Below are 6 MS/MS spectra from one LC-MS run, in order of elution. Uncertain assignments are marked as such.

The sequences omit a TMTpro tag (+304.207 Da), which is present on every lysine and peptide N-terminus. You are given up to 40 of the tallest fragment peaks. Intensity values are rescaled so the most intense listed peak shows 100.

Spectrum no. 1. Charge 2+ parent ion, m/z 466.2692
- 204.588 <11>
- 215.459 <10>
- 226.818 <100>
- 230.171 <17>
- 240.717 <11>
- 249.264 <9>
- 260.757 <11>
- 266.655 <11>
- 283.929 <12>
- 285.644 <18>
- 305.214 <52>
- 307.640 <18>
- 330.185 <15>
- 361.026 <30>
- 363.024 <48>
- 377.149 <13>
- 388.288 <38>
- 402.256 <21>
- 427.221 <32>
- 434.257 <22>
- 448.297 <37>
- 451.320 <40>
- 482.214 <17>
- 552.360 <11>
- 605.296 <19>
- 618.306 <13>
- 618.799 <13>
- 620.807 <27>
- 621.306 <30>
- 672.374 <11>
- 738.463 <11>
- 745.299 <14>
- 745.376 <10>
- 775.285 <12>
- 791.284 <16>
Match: unknown

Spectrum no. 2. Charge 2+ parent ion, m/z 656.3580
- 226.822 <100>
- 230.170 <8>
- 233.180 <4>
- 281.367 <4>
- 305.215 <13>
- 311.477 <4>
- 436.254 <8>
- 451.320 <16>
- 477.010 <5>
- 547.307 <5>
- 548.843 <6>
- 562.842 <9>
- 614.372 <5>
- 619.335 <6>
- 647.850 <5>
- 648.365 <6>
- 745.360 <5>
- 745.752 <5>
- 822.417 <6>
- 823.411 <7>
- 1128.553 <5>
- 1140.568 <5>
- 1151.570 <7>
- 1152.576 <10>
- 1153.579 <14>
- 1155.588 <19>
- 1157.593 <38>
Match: unknown

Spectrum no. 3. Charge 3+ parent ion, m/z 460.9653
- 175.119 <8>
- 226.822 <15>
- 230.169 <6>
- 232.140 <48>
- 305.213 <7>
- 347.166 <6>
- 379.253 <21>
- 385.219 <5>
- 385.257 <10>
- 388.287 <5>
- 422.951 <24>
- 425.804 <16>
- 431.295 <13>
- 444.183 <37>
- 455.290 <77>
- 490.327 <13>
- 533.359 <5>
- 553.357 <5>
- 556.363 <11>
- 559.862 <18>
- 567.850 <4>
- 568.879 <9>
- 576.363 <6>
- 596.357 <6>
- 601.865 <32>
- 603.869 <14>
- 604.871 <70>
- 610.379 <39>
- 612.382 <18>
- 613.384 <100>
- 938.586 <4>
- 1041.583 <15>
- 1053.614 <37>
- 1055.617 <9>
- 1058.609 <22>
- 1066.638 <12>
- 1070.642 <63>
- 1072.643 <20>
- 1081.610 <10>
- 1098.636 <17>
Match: LKALDGR 50%; or another sequence or form 50%
Annotated peaks: y1 (175.119) | y2 (232.140) | cleaved tag (305.213) | y3 (347.166) | b2 2+ (425.804) | parent-NH3 3+ (455.290)

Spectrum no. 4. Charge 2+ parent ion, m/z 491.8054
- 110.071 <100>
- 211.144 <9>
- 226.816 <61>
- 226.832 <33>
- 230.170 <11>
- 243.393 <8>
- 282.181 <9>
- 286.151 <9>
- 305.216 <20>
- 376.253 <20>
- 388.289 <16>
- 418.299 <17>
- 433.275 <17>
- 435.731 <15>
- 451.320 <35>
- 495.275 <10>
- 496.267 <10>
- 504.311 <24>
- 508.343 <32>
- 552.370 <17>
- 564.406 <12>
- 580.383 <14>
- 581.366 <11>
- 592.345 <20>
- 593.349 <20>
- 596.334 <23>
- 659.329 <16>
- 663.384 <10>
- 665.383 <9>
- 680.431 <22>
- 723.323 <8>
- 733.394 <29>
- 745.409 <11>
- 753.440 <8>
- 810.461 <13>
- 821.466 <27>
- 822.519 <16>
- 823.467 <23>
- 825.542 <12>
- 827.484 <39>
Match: unidentified

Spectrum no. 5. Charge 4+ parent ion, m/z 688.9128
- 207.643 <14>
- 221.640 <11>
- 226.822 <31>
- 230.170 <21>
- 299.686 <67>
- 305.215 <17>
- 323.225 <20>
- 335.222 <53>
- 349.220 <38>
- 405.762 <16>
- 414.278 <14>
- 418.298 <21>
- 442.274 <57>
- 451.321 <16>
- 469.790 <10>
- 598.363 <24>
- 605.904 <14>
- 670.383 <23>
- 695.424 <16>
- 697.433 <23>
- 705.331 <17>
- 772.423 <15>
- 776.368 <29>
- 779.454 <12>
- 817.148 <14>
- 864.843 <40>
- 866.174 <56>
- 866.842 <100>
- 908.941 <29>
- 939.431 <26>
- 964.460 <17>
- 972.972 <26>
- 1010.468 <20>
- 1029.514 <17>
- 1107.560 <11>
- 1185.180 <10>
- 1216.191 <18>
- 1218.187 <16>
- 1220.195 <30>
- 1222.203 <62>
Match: unassigned

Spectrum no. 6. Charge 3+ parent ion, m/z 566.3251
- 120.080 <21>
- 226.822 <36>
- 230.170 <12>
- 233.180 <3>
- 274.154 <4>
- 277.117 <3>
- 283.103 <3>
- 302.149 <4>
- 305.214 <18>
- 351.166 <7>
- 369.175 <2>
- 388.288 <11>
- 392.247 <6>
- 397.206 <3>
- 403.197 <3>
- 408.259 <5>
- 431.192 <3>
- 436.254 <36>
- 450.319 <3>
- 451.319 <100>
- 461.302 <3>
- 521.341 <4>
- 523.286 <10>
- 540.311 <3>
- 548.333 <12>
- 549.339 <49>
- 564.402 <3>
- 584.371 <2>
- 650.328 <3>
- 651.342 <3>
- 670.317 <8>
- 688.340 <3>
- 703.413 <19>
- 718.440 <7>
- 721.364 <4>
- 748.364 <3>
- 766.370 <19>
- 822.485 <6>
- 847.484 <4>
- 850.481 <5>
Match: unassigned

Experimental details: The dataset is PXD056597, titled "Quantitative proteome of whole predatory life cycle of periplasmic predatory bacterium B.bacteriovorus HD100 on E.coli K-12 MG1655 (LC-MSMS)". The sample was prepared from Bdellovibrio bacteriovorus HD100. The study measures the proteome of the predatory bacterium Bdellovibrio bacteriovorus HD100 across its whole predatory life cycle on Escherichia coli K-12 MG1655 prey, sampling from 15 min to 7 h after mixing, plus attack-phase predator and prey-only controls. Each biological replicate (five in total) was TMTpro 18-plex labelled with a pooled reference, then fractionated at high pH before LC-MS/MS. Conditions of this sample: strain: HD100 and K-12 MG1655; material: cell pellet; genotype: wild type; medium: Ca/HEPES buffer. The protease here was trypsin. Acquired on Orbitrap Fusion Lumos.